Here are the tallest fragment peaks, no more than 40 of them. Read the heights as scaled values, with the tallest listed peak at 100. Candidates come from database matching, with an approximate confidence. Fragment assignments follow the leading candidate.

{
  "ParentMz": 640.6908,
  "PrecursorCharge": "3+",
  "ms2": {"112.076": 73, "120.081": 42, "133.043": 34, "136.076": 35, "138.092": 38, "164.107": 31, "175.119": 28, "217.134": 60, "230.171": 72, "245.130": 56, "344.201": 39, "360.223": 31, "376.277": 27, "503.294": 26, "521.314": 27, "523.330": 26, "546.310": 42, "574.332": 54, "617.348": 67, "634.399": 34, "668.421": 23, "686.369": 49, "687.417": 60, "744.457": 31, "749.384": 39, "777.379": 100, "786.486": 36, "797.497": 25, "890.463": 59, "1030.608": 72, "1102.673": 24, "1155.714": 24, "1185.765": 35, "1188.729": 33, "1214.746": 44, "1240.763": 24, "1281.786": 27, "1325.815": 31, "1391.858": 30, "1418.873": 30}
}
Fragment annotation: 175.119 (y1), 503.294 (y5), 574.332 (y6), 687.417 (y7), 786.486 (y8), 1030.608 (y10), 546.310 (b3), 617.348 (b4), 777.379 (b5), 890.463 (b6), 749.384 (a5), 120.081 (immonium F), 133.043 (immonium C(cam)), 230.171 (cleaved tag)
Possible identities: {"(tmt)-SQTAC(cam)LPFVLAAAVSR": "99%"}
Modified residues: a TMT 6/10/11-plex tag on the N-terminus and carbamidomethylation on C5 | Formula: C82[13C]4H143N22[15N]O24S | Calculated monoisotopic mass: 1919.0502 Da | Precursor error: +0.2 ppm | Matched intensity: 45% | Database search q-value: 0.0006 | From protein: Histone-lysine N-methyltransferase EHMT1 (EHMT1, Q9H9B1) | Order not fixed by the main ion series: S1-T3, P7-F8, A12-S15

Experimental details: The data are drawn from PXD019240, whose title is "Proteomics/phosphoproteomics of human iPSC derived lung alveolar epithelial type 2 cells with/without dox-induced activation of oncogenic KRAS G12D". Sample source (organism): Homo sapiens. Sample details: strain: iPSC line with NKX2-1 GFP and SFTPC tdTomato reporters; material: iPSC-derived alveolar epithelial type 2 cells; genotype: doxycycline-inducible KRAS G12D in AAVS1; extract: whole proteome; tmt mix: doxycycline vs vehicle. Digest: trypsin. Instrument for these spectra: Q Exactive HF-X. Fragments with a clear isotope pattern were recalculated as singly charged ions.